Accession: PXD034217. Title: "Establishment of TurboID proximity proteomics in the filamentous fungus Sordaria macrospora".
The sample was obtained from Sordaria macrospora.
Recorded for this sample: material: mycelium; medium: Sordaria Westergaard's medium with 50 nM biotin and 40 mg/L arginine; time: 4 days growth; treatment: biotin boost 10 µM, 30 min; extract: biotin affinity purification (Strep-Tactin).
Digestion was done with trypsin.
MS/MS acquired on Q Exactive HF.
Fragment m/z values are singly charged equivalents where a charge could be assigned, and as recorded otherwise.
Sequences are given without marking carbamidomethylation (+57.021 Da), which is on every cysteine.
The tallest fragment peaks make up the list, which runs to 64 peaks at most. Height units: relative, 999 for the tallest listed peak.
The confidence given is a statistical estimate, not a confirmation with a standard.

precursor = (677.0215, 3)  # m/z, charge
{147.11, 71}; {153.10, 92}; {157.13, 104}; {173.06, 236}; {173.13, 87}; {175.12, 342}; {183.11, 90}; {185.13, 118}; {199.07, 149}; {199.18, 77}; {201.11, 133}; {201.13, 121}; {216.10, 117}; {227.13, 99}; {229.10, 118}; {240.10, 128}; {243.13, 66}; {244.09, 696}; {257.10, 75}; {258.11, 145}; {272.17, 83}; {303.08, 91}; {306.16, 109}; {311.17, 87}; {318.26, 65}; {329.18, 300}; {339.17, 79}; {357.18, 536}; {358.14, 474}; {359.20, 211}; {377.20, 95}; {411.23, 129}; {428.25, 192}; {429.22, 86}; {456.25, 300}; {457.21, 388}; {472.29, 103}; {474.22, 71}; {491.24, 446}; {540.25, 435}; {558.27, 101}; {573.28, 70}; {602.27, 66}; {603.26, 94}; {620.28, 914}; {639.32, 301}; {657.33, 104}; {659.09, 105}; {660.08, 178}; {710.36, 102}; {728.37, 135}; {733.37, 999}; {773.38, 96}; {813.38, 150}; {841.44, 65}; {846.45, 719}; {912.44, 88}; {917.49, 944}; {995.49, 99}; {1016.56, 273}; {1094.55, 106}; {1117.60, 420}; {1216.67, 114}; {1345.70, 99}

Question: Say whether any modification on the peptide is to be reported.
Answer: Yes. The peptide carries the following: deamidation on N1.

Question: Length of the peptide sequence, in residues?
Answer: Residues: 19.

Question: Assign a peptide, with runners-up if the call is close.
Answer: N(deam)GAIVPMEVTVALLENAMR
Posterior probability: 0.98

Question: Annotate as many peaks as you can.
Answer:
175.12 → y_1
306.16 → y_2
377.20 → y_3
491.24 → y_4
620.28 → y_5
733.37 → y_6
846.45 → y_7
917.49 → y_8
1016.56 → y_9
1117.60 → y_10
1216.67 → y_11
173.06 → b_2
244.09 → b_3
357.18 → b_4
456.25 → b_5
813.38 → b_8
912.44 → b_9
602.27 → y_5-H2O
603.26 → y_5-NH3
339.17 → b_4-H2O
995.49 → b_10-H2O
1094.55 → b_11-H2O
216.10 → a_3
329.18 → a_4
157.13 → internal-AI-CO
173.13 → internal-VT-CO
183.11 → internal-VT-H2O
185.13 → internal-AI
201.11 → internal-PM-CO
201.13 → internal-VT
229.10 → internal-PM
243.13 → internal-LE
358.14 → internal-PME
457.21 → internal-VPME
657.33 → internal-PMEVTV

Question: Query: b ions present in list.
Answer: b2, b3, b4, b5, b8 and b9.

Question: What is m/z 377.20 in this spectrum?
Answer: Peak at m/z 377.20, assigned y_3: the last 3 residues (AMR), charge 1+.

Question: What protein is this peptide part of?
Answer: Uridylate kinase (SMACR_00632, A0A8S8ZXP7), residues 192 to 210.